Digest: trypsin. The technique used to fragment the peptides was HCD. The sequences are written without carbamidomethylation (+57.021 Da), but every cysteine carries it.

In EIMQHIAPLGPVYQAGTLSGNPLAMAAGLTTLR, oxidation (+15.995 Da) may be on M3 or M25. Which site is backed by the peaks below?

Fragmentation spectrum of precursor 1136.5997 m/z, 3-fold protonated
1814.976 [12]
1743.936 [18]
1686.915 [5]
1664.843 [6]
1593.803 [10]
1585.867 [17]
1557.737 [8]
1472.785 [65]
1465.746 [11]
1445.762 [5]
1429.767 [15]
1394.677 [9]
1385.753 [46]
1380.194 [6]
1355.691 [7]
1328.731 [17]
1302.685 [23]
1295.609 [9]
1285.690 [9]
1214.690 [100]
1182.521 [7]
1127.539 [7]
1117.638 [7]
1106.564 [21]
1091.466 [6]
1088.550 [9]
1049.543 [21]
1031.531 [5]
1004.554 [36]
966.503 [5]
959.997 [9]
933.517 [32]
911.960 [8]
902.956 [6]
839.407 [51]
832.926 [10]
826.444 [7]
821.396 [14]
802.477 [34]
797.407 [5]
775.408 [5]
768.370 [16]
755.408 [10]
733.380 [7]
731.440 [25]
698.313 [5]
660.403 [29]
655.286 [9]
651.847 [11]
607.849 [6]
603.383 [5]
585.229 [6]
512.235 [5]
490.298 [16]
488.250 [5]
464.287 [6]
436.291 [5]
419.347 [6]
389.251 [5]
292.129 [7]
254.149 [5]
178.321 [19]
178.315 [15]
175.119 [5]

Site assignment: M3 (EIM(ox)QHIAPLGPVYQAGTLSGNPLAMAAGLTTLR). Agreement with b7 at 839.407, y12 at 1214.690 and y15 at 1472.785 is found for M3 but not for M25.

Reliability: very high
Peak assignments: y1 175.12 | y3 389.25 | y4 490.30 | y5 603.38 | y6 660.40 | y7 731.44 | y8 802.48 | y9 933.52 | y10 1004.55 | y11 1117.64 | y12 1214.69 | y12(2+) 607.85 | y13 1328.73 | y14 1385.75 | y15 1472.79 | y16 1585.87 | y17 1686.92 | y18 1743.94 | y19 1814.98 | b5 655.29 | b6 768.37 | b7 839.41 | b9 1049.54 | b10 1106.56 | b12 1302.69 | b12(2+) 651.85 | b13 1465.75 | b13(2+) 733.38 | b14 1593.80 | b14(2+) 797.41 | b15 1664.84 | b15(2+) 832.93 | b17(2+) 911.96 | b7-CH4SO 775.41 | b7-H2O 821.40 | b9-H2O 1031.53 | b10-H2O 1088.55 | b17-H2O(2+) 902.96 | b18-NH3(2+) 960.00 | internal GPV 254.15 | internal YQ 292.13 | internal PLGPV 464.29 | internal PVYQ 488.25